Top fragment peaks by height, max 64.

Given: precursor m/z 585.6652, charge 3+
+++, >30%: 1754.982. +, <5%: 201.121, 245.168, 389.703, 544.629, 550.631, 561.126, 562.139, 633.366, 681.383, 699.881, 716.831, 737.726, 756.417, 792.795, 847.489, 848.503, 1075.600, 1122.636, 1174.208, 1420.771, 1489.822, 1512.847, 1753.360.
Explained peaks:
- 633.366: y5
- 847.489: y6 +K(hib)
- 1075.600: y8 +DL
- 1489.822: y12
- 1122.636: b9
- 699.881: b11++ +EF
- 756.417: b12++ +L
- 389.703: b7-NH3++
- 1754.982: precursor
Ranking: {"HKPGFLDLK(hib)EFLPK": "40%"}

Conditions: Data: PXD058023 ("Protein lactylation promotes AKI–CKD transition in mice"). Sample from Mus musculus. Recorded for this sample: material: kidney. The sample was digested using trypsin. Acquisition instrument: timsTOF Pro. Processing: isotope clusters collapsed and converted to charge 1; other peaks left as measured.